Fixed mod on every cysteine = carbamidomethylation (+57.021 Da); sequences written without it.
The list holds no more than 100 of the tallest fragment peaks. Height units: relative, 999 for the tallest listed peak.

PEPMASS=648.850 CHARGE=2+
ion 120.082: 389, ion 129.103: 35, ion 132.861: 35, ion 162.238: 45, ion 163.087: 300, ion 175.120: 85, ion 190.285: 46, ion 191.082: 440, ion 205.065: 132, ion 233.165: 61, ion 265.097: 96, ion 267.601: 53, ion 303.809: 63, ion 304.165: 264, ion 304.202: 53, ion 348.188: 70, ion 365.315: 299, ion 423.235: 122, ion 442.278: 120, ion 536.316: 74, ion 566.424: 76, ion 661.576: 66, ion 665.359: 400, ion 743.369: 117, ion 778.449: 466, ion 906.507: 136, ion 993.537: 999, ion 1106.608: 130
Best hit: [Carbamyl]-FLSQLEITFR, probability 99%
Modified residues: carbamylation on the N-terminus | Molecular formula: C60H93N15O17 | Explained intensity: 76% | Bond coverage: 8 of 9
Peaks accounted for:
120.082: immonium F
163.087: a1
175.120: y1
191.082: b1
304.165: b2
423.235: y3
536.316: y4
665.359: y5
743.369: b6-H2O
778.449: y6
906.507: y7
993.537: y8
1106.608: y9

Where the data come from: This sample is of Homo sapiens origin. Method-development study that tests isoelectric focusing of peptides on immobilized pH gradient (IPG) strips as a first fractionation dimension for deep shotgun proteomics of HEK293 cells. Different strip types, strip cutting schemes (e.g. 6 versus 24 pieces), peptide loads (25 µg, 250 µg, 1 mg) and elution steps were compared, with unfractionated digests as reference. Experimental condition: run type: fraction series; strain: HEK293; material: cells; dose: 250 µg peptide; fraction: 01. Digestion was done with trypsin. The technique used to fragment the peptides was HCD.